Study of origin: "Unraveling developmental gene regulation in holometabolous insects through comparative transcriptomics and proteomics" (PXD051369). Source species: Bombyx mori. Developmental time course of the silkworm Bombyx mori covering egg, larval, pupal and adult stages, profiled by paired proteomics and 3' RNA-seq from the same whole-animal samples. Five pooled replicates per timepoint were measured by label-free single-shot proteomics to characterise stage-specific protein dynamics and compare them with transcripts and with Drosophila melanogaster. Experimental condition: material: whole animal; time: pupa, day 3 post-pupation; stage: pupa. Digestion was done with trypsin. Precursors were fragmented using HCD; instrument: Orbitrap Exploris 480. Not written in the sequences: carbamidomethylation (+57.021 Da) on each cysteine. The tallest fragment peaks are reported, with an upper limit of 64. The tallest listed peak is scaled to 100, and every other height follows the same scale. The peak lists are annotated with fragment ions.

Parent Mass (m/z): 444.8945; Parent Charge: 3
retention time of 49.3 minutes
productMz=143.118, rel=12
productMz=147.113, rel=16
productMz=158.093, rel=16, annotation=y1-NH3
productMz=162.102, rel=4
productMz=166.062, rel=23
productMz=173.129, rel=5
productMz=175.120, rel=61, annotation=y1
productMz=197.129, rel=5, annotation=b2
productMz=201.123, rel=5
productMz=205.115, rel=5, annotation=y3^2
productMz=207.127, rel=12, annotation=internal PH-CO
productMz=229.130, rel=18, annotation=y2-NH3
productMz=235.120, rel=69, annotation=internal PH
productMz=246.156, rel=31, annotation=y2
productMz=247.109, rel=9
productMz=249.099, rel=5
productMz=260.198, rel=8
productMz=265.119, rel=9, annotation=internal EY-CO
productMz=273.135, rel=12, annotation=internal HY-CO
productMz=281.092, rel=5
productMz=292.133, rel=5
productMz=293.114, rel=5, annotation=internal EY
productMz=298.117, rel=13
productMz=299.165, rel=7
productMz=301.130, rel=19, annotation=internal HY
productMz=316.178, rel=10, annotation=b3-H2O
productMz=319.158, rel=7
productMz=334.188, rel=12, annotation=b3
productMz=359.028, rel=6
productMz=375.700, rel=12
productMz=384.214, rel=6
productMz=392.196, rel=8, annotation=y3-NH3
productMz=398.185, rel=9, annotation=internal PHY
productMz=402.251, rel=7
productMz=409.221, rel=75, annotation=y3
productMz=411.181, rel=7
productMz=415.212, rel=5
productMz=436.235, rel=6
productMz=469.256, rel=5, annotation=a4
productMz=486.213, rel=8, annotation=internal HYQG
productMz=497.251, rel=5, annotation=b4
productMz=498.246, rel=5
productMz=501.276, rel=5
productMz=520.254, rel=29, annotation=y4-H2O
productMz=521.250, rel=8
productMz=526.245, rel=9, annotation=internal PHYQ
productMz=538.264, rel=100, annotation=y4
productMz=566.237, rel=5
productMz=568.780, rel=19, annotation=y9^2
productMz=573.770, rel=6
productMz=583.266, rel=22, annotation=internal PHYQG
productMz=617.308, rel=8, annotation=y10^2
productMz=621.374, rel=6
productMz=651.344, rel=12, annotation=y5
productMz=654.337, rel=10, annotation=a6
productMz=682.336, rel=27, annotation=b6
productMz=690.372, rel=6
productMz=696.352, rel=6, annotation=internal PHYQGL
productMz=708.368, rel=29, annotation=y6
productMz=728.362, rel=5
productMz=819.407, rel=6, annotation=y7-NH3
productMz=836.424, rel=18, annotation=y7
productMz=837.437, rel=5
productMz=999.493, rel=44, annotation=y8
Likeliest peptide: VPHYQGLEYAR - 99%
PTMs: none
Molecular formula: C61H89N17O17
Calculated monoisotopic mass: 1331.6622 Da
Mass error: -0.4 ppm
Intensity explained: 76%
Cleavages seen: 10 of 10
Order not shown by the fragments: none